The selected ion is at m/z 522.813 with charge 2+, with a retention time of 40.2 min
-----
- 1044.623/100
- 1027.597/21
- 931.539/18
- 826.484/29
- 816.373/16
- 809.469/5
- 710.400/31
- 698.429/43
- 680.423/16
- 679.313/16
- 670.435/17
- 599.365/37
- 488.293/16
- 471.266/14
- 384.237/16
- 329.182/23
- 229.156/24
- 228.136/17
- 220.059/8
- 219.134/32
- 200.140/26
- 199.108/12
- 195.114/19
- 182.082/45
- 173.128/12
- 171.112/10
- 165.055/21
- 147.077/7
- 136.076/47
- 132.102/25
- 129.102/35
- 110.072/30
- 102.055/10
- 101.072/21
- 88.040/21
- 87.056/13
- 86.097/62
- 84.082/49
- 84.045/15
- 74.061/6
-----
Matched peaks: 84.045 = imm(Q-17); 84.082 = imm(K-17); 86.097 = imm(L/I); 87.056 = a1; 101.072 = imm(Q); 132.102 = y1; 200.140 = a2; 219.134 = y2; 228.136 = b2; 329.182 = y3-18; 384.237 = b3; 471.266 = b4; 599.365 = b5; 670.435 = a6; 680.423 = b6-18; 698.429 = b6; 809.469 = b7-17; 826.484 = b7; 1044.623 = parent
Plausible peptides:
  NLRSKVQSL: 99%
Calculated monoisotopic mass: 1043.6087 Da; Matched intensity: 57%; Bonds covered: 7 of 8; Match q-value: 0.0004; Protein match: Exostosin-1 (EXT1, Q16394); Order taken from the database: N1-L2

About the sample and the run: Species sampled: Homo sapiens. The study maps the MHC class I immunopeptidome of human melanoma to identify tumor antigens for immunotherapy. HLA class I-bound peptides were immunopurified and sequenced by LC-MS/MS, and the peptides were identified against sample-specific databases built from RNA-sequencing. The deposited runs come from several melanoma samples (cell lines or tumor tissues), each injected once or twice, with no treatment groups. Sample conditions: extract: MHC class I immunoprecipitated peptides. Protease treatment was omitted before the peptides were measured. The mass spectrometer was orbitrap.